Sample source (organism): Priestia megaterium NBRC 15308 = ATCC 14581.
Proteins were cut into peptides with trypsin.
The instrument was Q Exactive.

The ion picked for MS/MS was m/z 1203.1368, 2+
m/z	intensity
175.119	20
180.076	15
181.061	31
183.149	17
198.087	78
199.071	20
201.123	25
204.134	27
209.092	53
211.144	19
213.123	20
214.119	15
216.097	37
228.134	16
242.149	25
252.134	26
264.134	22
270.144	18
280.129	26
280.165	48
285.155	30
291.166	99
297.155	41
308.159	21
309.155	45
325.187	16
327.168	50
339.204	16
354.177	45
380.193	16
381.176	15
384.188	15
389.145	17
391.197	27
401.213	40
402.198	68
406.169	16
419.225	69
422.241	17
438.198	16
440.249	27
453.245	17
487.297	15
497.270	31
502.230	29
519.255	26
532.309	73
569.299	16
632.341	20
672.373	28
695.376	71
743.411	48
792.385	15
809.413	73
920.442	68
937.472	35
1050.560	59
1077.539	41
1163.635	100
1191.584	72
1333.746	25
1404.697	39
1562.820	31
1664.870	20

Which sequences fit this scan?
{"GVQSVTGLTGGDAVLLQNYIQSGK": 0.99}

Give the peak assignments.
1163.635 y10; 291.166 y3; 198.087 QS-H2O internal; 809.413 y7; 532.309 y5; 695.376 y6; 419.225 y4; 920.442 y8-NH3; 402.198 y4-NH3; 1050.560 y9; 354.177 b4-H2O; 401.213 y4-H2O; 216.097 QS internal; 937.472 y8; 1562.820 y15; 285.155 b3; 391.197 NYI internal; 204.134 y2; 519.255 LQNY internal; 242.149 LQ internal; 1333.746 y12; 201.123 VT internal; 453.245 b5-H2O; 228.134 VQ internal; 406.169 QNY internal; 792.385 y7-NH3
Probably mixed in: EVVKQPLALTETVGNYDVFVNVNGGGYAGQAGAIR (3+, m/z 1202.96): 175.119 y1; 487.297 y5; 672.373 y7; 743.411 y8; 1077.539 y12; 1191.584 y13; 1404.697 y15